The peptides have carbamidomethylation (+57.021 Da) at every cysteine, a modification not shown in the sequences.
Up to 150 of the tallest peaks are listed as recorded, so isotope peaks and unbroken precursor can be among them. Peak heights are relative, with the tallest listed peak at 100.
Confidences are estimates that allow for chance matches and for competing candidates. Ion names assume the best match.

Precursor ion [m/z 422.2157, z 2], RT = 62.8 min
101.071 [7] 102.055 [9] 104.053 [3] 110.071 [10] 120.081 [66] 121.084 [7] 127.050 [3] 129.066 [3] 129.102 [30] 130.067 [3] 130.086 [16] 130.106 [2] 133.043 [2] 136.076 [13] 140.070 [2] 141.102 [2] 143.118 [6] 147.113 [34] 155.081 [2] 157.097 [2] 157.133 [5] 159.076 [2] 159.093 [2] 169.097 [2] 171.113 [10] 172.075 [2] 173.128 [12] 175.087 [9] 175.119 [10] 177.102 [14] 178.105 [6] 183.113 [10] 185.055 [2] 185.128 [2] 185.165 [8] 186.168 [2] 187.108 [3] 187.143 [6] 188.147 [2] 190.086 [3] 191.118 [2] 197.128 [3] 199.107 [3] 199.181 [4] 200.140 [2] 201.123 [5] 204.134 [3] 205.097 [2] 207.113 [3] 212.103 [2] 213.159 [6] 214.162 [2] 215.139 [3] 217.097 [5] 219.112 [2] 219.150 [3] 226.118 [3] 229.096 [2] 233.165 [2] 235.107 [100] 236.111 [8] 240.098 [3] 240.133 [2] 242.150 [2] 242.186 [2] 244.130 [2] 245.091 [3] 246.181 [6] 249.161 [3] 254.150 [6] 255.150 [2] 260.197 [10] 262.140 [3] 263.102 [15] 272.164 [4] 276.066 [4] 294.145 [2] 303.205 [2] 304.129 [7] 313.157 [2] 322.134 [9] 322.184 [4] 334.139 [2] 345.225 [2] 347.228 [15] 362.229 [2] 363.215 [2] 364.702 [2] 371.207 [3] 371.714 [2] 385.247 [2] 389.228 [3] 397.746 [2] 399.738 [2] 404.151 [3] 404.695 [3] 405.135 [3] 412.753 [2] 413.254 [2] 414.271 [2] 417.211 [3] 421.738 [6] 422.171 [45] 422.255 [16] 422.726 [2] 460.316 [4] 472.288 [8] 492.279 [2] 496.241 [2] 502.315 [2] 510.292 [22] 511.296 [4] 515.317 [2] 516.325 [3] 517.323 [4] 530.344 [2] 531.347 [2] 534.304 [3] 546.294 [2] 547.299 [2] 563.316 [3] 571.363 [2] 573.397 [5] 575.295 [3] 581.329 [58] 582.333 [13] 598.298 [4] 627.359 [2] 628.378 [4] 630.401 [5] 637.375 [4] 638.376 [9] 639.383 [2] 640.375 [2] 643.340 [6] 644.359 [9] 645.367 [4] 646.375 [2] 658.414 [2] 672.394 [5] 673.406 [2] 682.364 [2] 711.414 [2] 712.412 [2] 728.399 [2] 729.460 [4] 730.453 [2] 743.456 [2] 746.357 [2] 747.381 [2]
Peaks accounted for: 147.113 y1 +K, 260.197 y2 +L, 347.228 y3 +S, 510.292 y4 +Y, 581.329 y5 +A, 728.399 y6 +F, 364.702 y6(2+), 263.102 b2 +DF, 334.139 b3 +A, 129.102 y1-18, 130.086 y1-17, 242.186 y2-18, 492.279 y4-18, 563.316 y5-18, 245.091 b2-18, 235.107 a2, 173.128 internal SL-28, 183.113 internal SL-18, 191.118 internal FA-28, 201.123 internal SL, 219.112 internal FA, 120.081 Imm-F, 136.076 Imm-Y, 121.084 Imm-F M+1, 130.106 y1-18 M+1, 236.111 a2 M+1, 511.296 y4 M+1, 582.333 y5 M+1
Top candidate: DFAYSLK, firm
Formula: C40H58N8O12; Intensity explained: 49%; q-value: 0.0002; Neutral mass: 842.417 Da; Order taken from the database: none

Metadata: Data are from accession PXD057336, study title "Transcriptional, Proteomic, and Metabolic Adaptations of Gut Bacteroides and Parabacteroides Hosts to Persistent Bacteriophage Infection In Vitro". The digest was prepared with trypsin. Fragmentation by HCD; spectra measured on Orbitrap Exploris 480.